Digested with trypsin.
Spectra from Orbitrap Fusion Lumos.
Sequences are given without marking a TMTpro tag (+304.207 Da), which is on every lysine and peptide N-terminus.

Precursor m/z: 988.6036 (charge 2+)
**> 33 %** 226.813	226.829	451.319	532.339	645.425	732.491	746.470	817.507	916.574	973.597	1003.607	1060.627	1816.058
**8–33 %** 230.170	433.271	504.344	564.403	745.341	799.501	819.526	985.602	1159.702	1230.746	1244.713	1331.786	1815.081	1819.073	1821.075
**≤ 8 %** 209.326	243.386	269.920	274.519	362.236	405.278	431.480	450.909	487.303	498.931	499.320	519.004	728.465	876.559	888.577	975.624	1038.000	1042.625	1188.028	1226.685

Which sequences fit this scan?
  GAVITAVSPGSPALK (99%)

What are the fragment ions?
[(362.236, "b_1"), (405.278, "a_2"), (433.271, "b_2"), (451.319, "y_1"), (487.303, "y_7++"), (504.344, "a_3"), (532.339, "b_3"), (564.403, "y_2"), (645.425, "b_4"), (728.465, "b_5-H2O"), (732.491, "y_4"), (746.470, "b_5"), (799.501, "b_6-H2O"), (817.507, "b_6"), (819.526, "y_5"), (888.577, "a_7"), (916.574, "b_7"), (973.597, "y_7"), (985.602, "b_8-H2O"), (1003.607, "b_8"), (1042.625, "y_8-H2O"), (1060.627, "y_8"), (1159.702, "y_9"), (1230.746, "y_10"), (1244.713, "b_11"), (1331.786, "y_11")]

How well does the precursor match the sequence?
Calculated m/z: 988.6054; error: -1.9 ppm.

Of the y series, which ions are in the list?
y1, y2, y4, y5, y7, y8, y9, y10 and y11.

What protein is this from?
Probable periplasmic serine endoprotease DegP-like (algY, Q6MJH7), residues 296 to 310.